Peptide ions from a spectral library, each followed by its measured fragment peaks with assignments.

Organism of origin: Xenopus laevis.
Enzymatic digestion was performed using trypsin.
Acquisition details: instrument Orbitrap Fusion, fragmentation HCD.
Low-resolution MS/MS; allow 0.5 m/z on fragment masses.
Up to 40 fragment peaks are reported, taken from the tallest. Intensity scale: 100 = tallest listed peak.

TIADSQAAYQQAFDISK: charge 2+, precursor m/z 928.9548
129.1 19 y1-H2O
147.1 19 y1
187.1 100 a2
188.2 15
215.1 48 b2
216.1 22
234.1 29 y2
244.1 17
261.1 16
294.2 26
376.1 19
401.3 15 b4
402.1 20
423.2 17
462.2 25 y4
473.0 18
507.2 12
523.2 14
538.2 15
608.2 13
609.3 28 y5
610.4 13 y5 13C
636.2 15
669.3 34 b7-H2O
680.4 18 y6
722.3 12
791.3 18 y7-NH3
808.4 24 y7
809.3 38
920.6 21
922.5 21
936.4 26 y8
1099.4 47 y9
1100.4 33 y9 13C
1101.6 13
1170.5 46 y10
1171.5 42 y10 13C
1172.5 12
1241.5 45 y11
1242.6 41 y11 13C
Match confidence: 0.99

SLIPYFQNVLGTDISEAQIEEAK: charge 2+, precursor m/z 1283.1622
129.2 38 y1-H2O
173.2 20 a2
201.1 29 b2
218.1 22 y2
233.0 25
261.0 29
408.3 30
476.3 28 y4
489.1 17
536.2 37
590.5 19
650.2 34
651.3 20
721.3 19 b6
732.3 30
749.2 43
750.3 28
788.4 30 y7
817.5 17
862.5 16
898.7 21
1004.5 28 y9
1062.9 19
1117.4 21 y10 or y20-H2O^2+
1118.3 19
1126.8 80 y20^2+
1127.6 20
1212.4 24
1232.5 34 y11
1247.6 23
1333.7 16 b12 or y12
1334.7 20
1390.6 100 y13
1391.6 58 y13 13C
1392.6 20
1438.3 16
1503.7 56 y14
1504.8 62 y14 13C
1505.7 15
1603.0 18
Match confidence: 0.99

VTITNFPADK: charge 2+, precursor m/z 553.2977
129.1 100 y1-H2O
136.1 43
173.2 72 a2
175.1 36
183.0 37 b2-H2O
187.1 42
200.1 62
201.1 62
215.2 20
226.1 31
228.2 25
262.1 26 y2
325.2 26
356.1 14
367.3 14
391.3 14
412.1 35
430.2 97 y4
431.2 22 y4 13C
440.2 52
490.3 23
495.3 26
512.9 26
535.3 26
577.3 29 y5
605.3 27
641.3 25
653.3 18
689.3 13
691.3 34 y6
692.3 30
792.3 73 y7
793.3 47 y7 13C
804.3 17
879.4 53
905.4 59 y8
906.4 33 y8 13C
916.5 14
1006.5 29 y9
1007.5 26
Match confidence: 0.99